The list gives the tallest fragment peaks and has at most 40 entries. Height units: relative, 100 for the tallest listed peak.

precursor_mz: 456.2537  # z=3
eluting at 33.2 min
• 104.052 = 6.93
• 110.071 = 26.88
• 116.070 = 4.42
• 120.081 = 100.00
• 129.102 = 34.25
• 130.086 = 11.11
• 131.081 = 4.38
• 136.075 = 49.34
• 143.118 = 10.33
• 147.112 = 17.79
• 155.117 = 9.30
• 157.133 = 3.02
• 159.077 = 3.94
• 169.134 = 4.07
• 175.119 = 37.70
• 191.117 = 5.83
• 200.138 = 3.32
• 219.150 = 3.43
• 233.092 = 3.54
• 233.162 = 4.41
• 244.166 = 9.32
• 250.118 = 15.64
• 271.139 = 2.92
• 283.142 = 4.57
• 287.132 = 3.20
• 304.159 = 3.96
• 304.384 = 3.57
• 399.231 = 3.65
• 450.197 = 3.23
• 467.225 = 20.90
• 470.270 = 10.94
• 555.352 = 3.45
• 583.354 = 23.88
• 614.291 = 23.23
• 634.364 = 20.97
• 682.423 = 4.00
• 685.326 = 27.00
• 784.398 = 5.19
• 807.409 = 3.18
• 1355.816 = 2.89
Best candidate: KAQAALVAFYER [99%]
Elemental formula: C63H99N17O17
Calculated mass: 1365.7405 Da
Mass error: -0.9 ppm
Bonds covered: 9 of 11
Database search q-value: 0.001
Protein match: Tyr recombinase domain-containing protein (PCOR1329_LOCUS57034, A0ABN9VDA4)
Peak assignments: 120.081 -> immonium F, 136.075 -> immonium Y, 175.119 -> y1, 191.117 -> b4-H2O^2, 200.138 -> b2, 271.139 -> int(AQA), 287.132 -> y2-NH3, 304.159 -> y2, 399.231 -> b4, 450.197 -> y3-NH3, 467.225 -> y3, 470.270 -> b5, 583.354 -> b6, 614.291 -> y4, 682.423 -> b7, 685.326 -> y5, 784.398 -> y6

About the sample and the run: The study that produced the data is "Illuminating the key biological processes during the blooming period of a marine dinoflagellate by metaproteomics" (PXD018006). Species of origin: Prorocentrum donghaiense. Sample conditions: material: cells (field phytoplankton); setting: coastal sea, dinoflagellate bloom area; extract: tryptic peptides, high-pH reversed-phase fraction. The peptides come from proteins digested with trypsin. The instrument in this experiment was Q Exactive HF; ions were fragmented by HCD.